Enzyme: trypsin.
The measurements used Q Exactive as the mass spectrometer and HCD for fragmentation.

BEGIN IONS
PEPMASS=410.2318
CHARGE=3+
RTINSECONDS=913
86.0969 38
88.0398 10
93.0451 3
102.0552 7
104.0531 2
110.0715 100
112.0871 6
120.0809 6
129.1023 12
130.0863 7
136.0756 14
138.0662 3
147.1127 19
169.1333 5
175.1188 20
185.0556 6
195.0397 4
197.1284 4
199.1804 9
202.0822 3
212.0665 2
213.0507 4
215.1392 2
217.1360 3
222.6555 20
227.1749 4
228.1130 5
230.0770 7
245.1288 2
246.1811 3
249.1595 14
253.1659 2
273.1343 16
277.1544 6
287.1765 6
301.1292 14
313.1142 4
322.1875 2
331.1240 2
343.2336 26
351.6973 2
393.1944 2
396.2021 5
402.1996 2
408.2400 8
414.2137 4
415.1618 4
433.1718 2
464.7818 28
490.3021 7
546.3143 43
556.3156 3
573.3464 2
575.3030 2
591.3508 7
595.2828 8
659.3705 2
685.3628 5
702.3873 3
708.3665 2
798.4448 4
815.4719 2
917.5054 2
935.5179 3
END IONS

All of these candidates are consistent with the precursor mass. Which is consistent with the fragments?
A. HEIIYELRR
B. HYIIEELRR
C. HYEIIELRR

Selected: B, HYIIEELRR. Matched b and y ions per candidate: 6 for A, 13 for B and 8 for C.

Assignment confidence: 99%
Peak assignments:
imm H 110.07
y8²⁺ 546.31
imm L/I 86.10
y7²⁺ 464.78
y3²⁺ 222.66
y1 175.12
a2 273.13
b2 301.13
imm Y 136.08
int(YI-CO) 249.16
int(II-CO) 199.18
y6²⁺ 408.24
imm E 102.06
imm R-NH3 112.09
y4²⁺ 287.18
int(YI) 277.15
b3-H2O 396.20
y5-NH3 685.36
b3 414.21
y6-NH3 798.44
int(II) 227.17
y5 702.39
y4-NH3 556.32
b6²⁺ 393.19
y6 815.47
y5²⁺ 351.70
y4 573.35